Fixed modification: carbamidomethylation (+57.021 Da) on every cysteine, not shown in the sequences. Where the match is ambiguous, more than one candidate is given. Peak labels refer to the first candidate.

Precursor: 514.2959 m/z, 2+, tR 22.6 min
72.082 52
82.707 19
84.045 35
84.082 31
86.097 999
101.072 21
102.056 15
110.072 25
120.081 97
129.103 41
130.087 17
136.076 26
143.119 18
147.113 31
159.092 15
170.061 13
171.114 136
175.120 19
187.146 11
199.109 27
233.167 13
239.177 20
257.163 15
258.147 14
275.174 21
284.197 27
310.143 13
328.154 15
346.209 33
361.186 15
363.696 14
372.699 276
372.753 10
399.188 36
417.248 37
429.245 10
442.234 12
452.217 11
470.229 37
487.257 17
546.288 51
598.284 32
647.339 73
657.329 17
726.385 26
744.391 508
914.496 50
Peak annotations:
y1: 147.113
y2: 275.174
y3: 346.209
y4: 417.248
y5: 546.288
y6: 647.339
y7: 744.391
y7 2+: 372.699
y8 2+: 429.245
y9: 914.496
b2: 171.114
b3: 284.197
y1-H2O: 129.103
y1-NH3: 130.087
y2-H2O: 257.163
y2-NH3: 258.147
y7-H2O: 726.385
y7-H2O 2+: 363.696
a2: 143.119
internal PT: 199.109
internal PTQ(+0.98)-H2O: 310.143
internal PTQ(+0.98): 328.154
internal PTQ(+0.98)A: 399.188
internal PTQ(+0.98)AA: 470.229
internal PTQ(+0.98)AAQ: 598.284
imm. Q-NH3: 84.045
imm. K-NH3: 84.082
imm. L/I: 86.097
imm. Q: 101.072
Rank 1: IGIPTQ(+0.98)AAQK (confidence 99%)
Modifications: deamidation on Q6
Mass error: +6.1 ppm
Measured neutral mass: 1026.577 Da
Order not fixed by the main ion series: none

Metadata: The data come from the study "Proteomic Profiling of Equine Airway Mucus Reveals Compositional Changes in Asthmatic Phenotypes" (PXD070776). Species: Equus caballus. The study asks how the protein composition of airway mucus changes in equine asthma. Mucus was isolated from bronchoalveolar lavage fluid of healthy horses and of horses with mild to moderate or severe asthma, mostly in technical triplicate, and quantified by label-free proteomics. Experimental condition: material: airway mucus from bronchoalveolar lavage fluid; extract: Alcian Blue precipitated mucus pellet, FASP tryptic digest. For digestion, trypsin was used. The mass spectrometer used was Q Exactive HF, with HCD as the fragmentation method.